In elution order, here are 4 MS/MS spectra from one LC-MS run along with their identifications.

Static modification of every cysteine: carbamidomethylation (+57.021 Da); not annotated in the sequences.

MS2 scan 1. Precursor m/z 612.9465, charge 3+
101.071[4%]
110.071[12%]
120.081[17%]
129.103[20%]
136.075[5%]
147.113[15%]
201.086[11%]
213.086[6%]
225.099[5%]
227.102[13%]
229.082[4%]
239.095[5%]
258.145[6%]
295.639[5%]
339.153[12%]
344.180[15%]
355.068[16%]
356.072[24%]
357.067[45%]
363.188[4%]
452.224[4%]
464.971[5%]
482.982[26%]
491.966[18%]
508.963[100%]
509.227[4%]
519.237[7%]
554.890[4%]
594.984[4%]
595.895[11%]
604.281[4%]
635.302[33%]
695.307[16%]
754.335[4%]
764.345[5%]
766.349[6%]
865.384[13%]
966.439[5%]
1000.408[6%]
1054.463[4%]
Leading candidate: HSLNSSSASTTEPDFQ[Deamidated]K
P(correct): 90%
Also possible: none in contention
Mods: deamidation on Q16; Calculated mass: 1835.8174 Da; Bonds covered: 7 of 16; Residues the ladder does not order: H1-S2, L3-N4, S5-S9, P13-Q16
What each peak is:
imm H	110.071
imm F	120.081
y1-18	129.103
y1	147.113
b2	225.099
y2-18	258.145
b4	452.224
y5	635.302
b7-18	695.307
y6	764.345
b8-18	766.349
y7	865.384
y8	966.439

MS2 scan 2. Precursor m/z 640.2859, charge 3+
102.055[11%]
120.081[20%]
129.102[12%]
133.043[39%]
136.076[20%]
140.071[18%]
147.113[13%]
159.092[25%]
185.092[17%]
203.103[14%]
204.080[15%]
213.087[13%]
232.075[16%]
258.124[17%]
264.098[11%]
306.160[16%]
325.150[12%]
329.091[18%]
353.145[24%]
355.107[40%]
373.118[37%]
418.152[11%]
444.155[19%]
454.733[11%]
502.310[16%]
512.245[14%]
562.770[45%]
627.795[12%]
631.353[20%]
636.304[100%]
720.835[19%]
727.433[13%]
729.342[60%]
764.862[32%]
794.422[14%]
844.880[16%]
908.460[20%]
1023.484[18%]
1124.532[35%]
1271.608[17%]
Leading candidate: ETCAWFTDNYEQARK
P(correct): 99%
Also possible: none in contention
Mods: only the fixed ones; Calculated mass: 1917.8316 Da; Bonds covered: 11 of 14; Residues the ladder does not order: E1-T2, Q12-R14
What each peak is:
a1	102.055
imm F	120.081
y1-18	129.102
imm C(cam)	133.043
imm Y	136.076
y1	147.113
imm W	159.092
a2	203.103
internal CA-28	204.080
b2-18	213.087
internal CA	232.075
internal AW	258.124
b3-18	373.118
internal CAW	418.152
b4-18	444.155
y7^2	454.733
y4	502.310
y8^2	512.245
y9^2	562.770
y10-17^2	627.795
y5	631.353
y10^2	636.304
y11-17^2	720.835
y11^2	729.342
y12^2	764.862
y6	794.422
y13^2	844.880
y7	908.460
y8	1023.484
y9	1124.532
y10	1271.608

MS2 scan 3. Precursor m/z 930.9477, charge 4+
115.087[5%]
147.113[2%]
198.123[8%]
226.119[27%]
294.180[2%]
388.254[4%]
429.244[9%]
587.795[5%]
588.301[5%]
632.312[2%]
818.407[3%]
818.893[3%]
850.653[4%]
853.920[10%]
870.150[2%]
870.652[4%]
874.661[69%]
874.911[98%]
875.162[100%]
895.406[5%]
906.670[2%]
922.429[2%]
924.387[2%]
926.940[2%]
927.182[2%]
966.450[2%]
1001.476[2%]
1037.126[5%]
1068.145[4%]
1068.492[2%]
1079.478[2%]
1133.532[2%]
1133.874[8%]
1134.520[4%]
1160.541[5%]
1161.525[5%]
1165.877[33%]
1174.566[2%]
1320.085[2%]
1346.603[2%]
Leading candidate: PQPPVAEATPRSQEATEAAPSCVGDMADTPRDAGLK
P(correct): 90%
Also possible: none in contention
Mods: only the fixed ones; Calculated mass: 3719.7519 Da; Bonds covered: 10 of 35; Residues the ladder does not order: P1-Q2, P4-V5, A6-E7, A8-E17, P20-D25, M26-D28, T29-D32, A33-L35
What each peak is:
y1	147.113
a2	198.123
b2	226.119
internal PPV	294.180
y4	388.254
y8^2	429.244
y11^2	587.795
y11^2 iso1	588.301
y34^4	874.661
y34^4 iso1	874.911
y34^4 iso2	875.162
y17^2	895.406
b18-17^2	922.429
y19^2	966.450
y29^3	1001.476
y31^3	1068.145
y33^3	1133.532
y34^3	1165.877
y11	1174.566

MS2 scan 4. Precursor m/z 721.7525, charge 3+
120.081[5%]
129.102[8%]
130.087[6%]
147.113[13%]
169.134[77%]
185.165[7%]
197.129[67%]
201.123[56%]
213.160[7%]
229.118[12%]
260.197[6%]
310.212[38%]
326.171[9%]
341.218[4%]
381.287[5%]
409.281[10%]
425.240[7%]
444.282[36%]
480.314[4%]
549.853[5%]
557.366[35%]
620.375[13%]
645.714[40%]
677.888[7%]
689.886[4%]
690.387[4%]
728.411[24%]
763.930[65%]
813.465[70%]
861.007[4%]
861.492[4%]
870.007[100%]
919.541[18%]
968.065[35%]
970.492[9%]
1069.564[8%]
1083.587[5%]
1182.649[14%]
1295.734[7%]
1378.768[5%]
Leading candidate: DIPVLVATDVAARGLDIPSIK
P(correct): 99%
Also possible: none in contention
Mods: none; Calculated mass: 2162.2311 Da; Bonds covered: 13 of 20; Residues the ladder does not order: D1-I2, V10-G14, L15-D16, P18-S19
What each peak is:
y1-18	129.102
y1-17	130.087
y1	147.113
internal PV-28	169.134
internal VL-28	185.165
internal PV	197.129
a2	201.123
internal VL	213.160
b2	229.118
y2	260.197
internal IPV	310.212
b3	326.171
internal PVLV	409.281
b4	425.240
y4	444.282
y5	557.366
y12^2	620.375
y19^3	645.714
y13^2	677.888
b14^2	689.886
b14^2 iso1	690.387
y14^2	728.411
y15^2	763.930
y16^2	813.465
y17-18^2	861.007
y17-17^2	861.492
y17^2	870.007
y18^2	919.541
y19^2	968.065
b14	1378.768

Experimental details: The sample was sourced from Homo sapiens. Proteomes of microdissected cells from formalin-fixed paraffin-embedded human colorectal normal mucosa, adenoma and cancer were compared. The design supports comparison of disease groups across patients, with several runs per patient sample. Recorded for this sample: material: colorectal tissue, microdissected cells (FFPE); clinical group: cancer. The proteins underwent trypsin digestion. Which fragmentation method? HCD.